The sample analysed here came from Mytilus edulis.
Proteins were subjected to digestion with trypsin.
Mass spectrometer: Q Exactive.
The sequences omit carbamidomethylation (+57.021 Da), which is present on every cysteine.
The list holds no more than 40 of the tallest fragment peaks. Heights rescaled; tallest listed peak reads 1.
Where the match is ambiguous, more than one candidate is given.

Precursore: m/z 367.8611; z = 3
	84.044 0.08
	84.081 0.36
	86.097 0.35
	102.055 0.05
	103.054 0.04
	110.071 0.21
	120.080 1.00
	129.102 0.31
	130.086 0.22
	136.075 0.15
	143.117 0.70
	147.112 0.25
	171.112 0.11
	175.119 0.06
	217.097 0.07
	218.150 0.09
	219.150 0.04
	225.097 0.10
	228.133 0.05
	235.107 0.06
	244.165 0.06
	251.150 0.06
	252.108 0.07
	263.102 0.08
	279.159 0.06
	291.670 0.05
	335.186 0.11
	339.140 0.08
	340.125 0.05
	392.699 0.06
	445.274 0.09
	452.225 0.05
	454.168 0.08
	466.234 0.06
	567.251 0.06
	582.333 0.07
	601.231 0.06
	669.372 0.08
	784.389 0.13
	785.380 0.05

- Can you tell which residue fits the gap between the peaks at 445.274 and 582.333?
  A difference of 137.059 is observed; it matches histidine (H), residue mass 137.059.

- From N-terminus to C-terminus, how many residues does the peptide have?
  Number of residues: 10.

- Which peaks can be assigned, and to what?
  147.112: y1 +K; 218.150: y2 +A; 445.274: y4 +NL; 582.333: y5 +H; 291.670: y5++; 669.372: y6 +S; 335.186: y6++; 784.389: y7 +D; 392.699: y7++; 466.234: y8++ +F; 171.112: b2 +AV; 129.102: y1-H2O; 130.086: y1-NH3; 143.117: a2; 225.097: internal-SH; 228.133: internal-NL; 235.107: internal-FD-CO; 252.108: internal-HN; 263.102: internal-FD; 339.140: internal-SHN; 340.125: internal-DSH; 452.225: internal-SHNL; 454.168: internal-DSHN; 84.081: imm K-NH3; 86.097: imm L/I; 110.071: imm H; 120.080: imm F

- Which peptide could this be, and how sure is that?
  {"AVFDSHNLAK": "very strong, 99%"}